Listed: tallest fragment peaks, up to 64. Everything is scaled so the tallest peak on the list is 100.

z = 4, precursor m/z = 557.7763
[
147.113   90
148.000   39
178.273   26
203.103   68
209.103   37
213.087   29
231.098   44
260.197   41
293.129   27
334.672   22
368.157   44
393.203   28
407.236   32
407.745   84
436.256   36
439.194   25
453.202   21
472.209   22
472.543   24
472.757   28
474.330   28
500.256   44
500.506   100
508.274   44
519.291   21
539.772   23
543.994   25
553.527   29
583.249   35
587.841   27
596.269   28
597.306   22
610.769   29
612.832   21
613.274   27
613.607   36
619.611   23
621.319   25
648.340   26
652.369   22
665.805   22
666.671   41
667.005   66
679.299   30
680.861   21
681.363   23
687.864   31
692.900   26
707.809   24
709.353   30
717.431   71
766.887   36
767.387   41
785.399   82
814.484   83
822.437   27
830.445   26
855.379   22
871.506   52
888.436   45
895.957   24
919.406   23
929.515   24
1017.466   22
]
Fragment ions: {"y1": 147.11, "y2": 260.20, "y4": 474.33, "y6": 717.43, "y7": 814.48, "y7^2": 407.75, "y8": 871.51, "y8^2": 436.26, "y12^2": 680.86, "y14^2": 766.89, "y17^3": 597.31, "y19^3": 666.67, "y19^4": 500.26, "b2": 231.10, "b3": 368.16, "b4": 439.19, "b6": 583.25, "b12^2": 610.77, "b13^2": 679.30, "b13^3": 453.20, "b14^2": 707.81, "b14^3": 472.21, "b2-H2O": 213.09, "b18-H2O^2": 919.41, "a2": 203.10, "int(HA)": 209.10, "b14^3+i": 472.54, "y19^4+i": 500.51, "y19^3+i": 667.01, "y12^2+i": 681.36, "y14^2+i": 767.39}
Hits:
1) TEHASGIGDHSQHGPGWTLLK (99%)
Modifications: none
Calculated mass: 2227.0770 Da
Error: -0.4 ppm
Intensity explained: 58%
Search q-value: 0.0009
Protein: Rap guanine nucleotide exchange factor 6 (RAPGEF6, Q8TEU7)
Position in protein: 1310-1330
Taxon: Homo sapiens
Residues the ladder does not order: T1-E2, S5-G6, G8-D9, H10-Q12, G16-W17, T18-L19

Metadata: Species listed for the study: Homo sapiens and Mus musculus. Conditions of this sample: genotype: JMJD5 wild type. Protease for the digest: trypsin. Instrument: Orbitrap Fusion Lumos; fragmentation: HCD.